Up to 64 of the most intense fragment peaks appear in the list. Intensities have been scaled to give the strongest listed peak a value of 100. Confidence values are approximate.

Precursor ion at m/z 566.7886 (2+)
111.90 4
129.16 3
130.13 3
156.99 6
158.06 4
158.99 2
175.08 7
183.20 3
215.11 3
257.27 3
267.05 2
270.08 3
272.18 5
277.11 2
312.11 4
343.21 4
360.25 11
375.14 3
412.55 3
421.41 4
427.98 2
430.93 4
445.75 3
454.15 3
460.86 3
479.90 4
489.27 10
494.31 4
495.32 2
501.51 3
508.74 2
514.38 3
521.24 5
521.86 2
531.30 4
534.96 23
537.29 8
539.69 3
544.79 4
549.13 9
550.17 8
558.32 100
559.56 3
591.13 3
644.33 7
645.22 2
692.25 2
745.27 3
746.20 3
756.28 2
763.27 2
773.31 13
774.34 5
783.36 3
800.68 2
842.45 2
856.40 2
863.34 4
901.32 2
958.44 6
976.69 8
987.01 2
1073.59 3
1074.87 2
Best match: RLGSTEEAGGR
Confidence: 99%
Other candidates: n/a
PTMs: none; Monoisotopic mass: 1131.5632 Da; Mass error: -0.5 ppm; Share of listed intensity explained: 22%; Bond coverage: 5 of 10; Source protein: Transmembrane protein 41A (TMEM41A, Q96HV5); Location: 30-40
Fragment assignments:
129.16,a1
175.08,y1
215.11,y2-NH3
270.08,b2
272.18,y3-NH3
343.21,y4-NH3
360.25,y4
489.27,y5
644.33,b6
645.22,b6 iso1
756.28,b7-NH3
773.31,b7
774.34,b7 iso1
863.34,y9
901.32,b9

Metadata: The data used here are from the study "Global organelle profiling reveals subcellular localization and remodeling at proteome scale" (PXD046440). Species listed for the study: Homo sapiens and Human coronavirus OC43. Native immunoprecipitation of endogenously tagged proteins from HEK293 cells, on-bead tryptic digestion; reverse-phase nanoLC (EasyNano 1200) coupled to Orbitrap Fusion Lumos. The sample: strain: HEK293; material: cells. Digestion enzyme: trypsin. The peptide ions were fragmented by HCD; the mass spectrometer was Orbitrap Fusion Lumos. Fragment masses are of low resolution, good to about 0.5 m/z.